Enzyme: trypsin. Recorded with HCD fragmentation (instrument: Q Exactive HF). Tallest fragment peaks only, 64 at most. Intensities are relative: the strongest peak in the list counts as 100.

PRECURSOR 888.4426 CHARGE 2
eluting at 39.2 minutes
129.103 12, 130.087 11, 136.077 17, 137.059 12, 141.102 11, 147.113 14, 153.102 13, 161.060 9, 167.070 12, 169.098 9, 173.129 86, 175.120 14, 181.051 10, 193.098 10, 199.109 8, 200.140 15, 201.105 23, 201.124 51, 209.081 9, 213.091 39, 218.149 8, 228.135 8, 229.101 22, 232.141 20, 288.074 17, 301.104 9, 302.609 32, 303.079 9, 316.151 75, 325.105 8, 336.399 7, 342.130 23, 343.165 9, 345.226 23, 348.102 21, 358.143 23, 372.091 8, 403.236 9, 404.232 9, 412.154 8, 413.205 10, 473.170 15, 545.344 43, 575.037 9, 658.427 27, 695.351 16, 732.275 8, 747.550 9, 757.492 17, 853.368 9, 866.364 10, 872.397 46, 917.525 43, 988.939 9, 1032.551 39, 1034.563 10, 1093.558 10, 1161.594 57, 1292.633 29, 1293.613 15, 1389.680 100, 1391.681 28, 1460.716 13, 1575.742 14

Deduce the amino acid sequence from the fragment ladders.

The neutral mass of the precursor (m/z 888.4426, 2+) is 1774.871 Da.

y ladder from the C-terminus, baseline water + proton = 19.018:
y1 175.120: +156.102 = R
y2 232.141: +57.021 = G
y3 345.226: +113.085 = L/I
y5 545.344: +200.118 = possibly L/I + S, or T + V
y6 658.427: +113.083 = L/I
y7 757.492: +99.065 = V
y8 917.525: +160.033 = C(+57.02)
y9 1032.551: +115.026 = D
y10 1161.594: +129.043 = E
y11 1292.633: +131.039 = M
y12 1389.680: +97.047 = P
y13 1460.716: +71.036 = A
y14 1575.742: +115.026 = D
MH+ - last y ion: 200.14 = possibly L/I + S, or T + V

b ladder (N-terminus first), start = proton (1.007):
b2 201.124: +200.117 = possibly L/I + S, or T + V
b3 316.151: +115.027 = D

From these steps alone: [gap 200.117]DAPMEDC[Carbamidomethyl]VL[gap 200.118]LGR. Each L may be isoleucine.

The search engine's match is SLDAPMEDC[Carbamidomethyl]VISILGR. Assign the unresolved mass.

Gap 200.117 -> SL (200.116)
Gap 200.118 -> SI (200.116)
Total: 1774.859 Da calculated, 1774.871 Da from the precursor.

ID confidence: 99%
Interpreted peaks: internal-AP-CO = 141.102; internal-AP = 169.098; a2 = 173.129; y1 = 175.120; internal-PM-CO = 201.105; b2 = 201.124; internal-PM = 229.101; y2 = 232.141; b3 = 316.151; y3 = 345.226; internal-PME = 358.143; internal-PMED = 473.170; y5 = 545.344; y6 = 658.427; y12++ = 695.351; internal-PMEDC[Carbamidomethyl]V = 732.275; y7 = 757.492; y8 = 917.525; y9 = 1032.551; y10 = 1161.594; y11 = 1292.633; y12 = 1389.680; y13 = 1460.716; y14 = 1575.742